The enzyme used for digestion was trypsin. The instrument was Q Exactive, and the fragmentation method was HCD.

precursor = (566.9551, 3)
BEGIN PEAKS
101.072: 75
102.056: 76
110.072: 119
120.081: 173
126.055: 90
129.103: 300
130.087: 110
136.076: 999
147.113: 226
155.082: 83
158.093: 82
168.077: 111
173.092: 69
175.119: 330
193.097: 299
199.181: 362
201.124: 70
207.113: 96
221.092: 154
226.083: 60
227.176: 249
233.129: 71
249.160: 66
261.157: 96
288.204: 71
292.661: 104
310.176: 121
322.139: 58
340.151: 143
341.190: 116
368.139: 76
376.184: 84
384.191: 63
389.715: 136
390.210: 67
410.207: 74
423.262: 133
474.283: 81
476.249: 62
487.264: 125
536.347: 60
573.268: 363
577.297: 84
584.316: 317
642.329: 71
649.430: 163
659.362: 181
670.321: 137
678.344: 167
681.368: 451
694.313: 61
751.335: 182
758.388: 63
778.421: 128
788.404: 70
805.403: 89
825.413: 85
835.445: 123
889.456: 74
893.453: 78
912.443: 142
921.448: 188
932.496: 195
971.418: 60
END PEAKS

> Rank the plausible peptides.
YPPTGGPPPGPPPPSQR, 0.90

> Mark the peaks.
* 101.072 = imm(Q)
* 136.076 = imm(Y)
* 155.082 = internal GP
* 158.093 = y1-NH3
* 175.119 = y1
* 233.129 = a2
* 292.661 = y5++
* 341.190 = y6++
* 389.715 = y7++
* 390.210 = y3
* 410.207 = internal PPSQ
* 476.249 = internal PPPPS
* 487.264 = y4
* 573.268 = b6
* 584.316 = y5
* 642.329 = a7
* 670.321 = b7
* 681.368 = y6
* 778.421 = y7
* 835.445 = y8
* 893.453 = a10
* 921.448 = b10
* 932.496 = y9

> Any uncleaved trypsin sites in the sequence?
Missed cleavages: none.

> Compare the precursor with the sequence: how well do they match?
The calculated m/z equals 566.9581; accordingly, the error equals -5.3 ppm.

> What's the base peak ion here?
m/z: 136.076 | Ion: imm(Y) | Description: the immonium ion of tyrosine